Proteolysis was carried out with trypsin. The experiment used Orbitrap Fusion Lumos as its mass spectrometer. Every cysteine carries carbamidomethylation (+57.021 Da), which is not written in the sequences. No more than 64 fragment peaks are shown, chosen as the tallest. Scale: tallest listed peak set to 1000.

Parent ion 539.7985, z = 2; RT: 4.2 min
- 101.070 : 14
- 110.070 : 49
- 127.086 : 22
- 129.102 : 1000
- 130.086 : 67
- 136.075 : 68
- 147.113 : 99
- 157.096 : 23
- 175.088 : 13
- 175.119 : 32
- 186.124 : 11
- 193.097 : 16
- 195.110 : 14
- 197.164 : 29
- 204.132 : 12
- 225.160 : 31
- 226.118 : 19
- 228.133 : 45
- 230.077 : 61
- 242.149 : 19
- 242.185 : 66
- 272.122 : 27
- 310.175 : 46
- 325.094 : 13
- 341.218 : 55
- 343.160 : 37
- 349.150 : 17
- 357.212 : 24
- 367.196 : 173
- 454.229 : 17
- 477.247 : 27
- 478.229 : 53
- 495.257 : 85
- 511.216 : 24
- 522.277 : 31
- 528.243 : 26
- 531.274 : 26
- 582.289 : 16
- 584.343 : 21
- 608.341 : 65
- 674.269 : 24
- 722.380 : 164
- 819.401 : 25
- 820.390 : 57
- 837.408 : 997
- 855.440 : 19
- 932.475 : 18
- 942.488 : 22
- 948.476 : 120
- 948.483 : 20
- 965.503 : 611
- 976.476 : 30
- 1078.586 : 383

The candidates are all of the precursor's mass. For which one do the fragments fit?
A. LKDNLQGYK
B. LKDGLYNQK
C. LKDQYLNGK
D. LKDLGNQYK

The answer is LKDNLQGYK, option A. Counting the matched b and y ions gives 12 for A, 7 for B, 8 for C and 8 for D.

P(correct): 0.99
Labelled peaks:
147.113 → y1
310.175 → y2
367.196 → y3
495.257 → y4
608.341 → y5
722.380 → y6
837.408 → y7
965.503 → y8
242.185 → b2
357.212 → b3
584.343 → b5
932.475 → b8
129.102 → y1-18
130.086 → y1-17
477.247 → y4-18
478.229 → y4-17
819.401 → y7-18
948.476 → y8-17
225.160 → b2-17
454.229 → b4-17
1078.586 → prec
228.133 → int(NL)
230.077 → int(DN)
242.149 → int(LQ)
343.160 → int(DNL)
349.150 → int(QGY)
101.070 → imm. Q
136.075 → imm. Y